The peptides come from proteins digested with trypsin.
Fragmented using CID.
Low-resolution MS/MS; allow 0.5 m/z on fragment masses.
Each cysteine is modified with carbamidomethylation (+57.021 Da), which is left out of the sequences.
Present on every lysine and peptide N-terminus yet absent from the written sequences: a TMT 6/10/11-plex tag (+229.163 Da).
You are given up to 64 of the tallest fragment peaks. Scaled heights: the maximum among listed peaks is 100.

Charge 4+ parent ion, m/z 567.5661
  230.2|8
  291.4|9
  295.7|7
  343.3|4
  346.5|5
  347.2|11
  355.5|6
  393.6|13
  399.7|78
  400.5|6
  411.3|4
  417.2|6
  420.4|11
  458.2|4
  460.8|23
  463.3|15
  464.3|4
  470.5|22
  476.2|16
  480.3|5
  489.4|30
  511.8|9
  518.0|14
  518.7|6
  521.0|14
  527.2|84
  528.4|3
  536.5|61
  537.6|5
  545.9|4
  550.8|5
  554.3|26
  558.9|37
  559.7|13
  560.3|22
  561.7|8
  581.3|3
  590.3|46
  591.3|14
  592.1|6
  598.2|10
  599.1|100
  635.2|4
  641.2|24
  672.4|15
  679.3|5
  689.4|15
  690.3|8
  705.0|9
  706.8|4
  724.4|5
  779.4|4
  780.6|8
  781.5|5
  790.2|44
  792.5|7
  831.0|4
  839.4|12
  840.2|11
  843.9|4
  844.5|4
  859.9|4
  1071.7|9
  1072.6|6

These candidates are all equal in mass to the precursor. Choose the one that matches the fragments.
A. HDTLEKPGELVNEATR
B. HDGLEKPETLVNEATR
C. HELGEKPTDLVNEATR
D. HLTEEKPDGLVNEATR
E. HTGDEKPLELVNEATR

Candidate D, HLTEEKPDGLVNEATR. Matched fragment ions of the b and y series: 13 for A, 13 for B, 14 for C, 26 for D and 13 for E.

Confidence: 99%
Ions assigned: y3 at 347.2, y4 at 476.2, y5 at 590.3, y5 2+ at 295.7, y6 at 689.4, y10 at 1071.7, y10 2+ at 536.5, y12 2+ at 779.4, y13 2+ at 843.9, b2 at 480.3, b3 at 581.3, b3 2+ at 291.4, b5 2+ at 420.4, b6 2+ at 599.1, b8 2+ at 705.0, b8 3+ at 470.5, b9 3+ at 489.4, b10 2+ at 790.2, b10 3+ at 527.2, b11 3+ at 560.3, b12 3+ at 598.2, b13 3+ at 641.2, y4-H2O at 458.2, b2-NH3 at 463.3, b9-H2O 2+ at 724.4, b5 or b11 2+ at 839.4, b2-NH3 M+1 at 464.3, y5 M+1 at 591.3, y6 M+1 at 690.3, y10 M+1 at 1072.6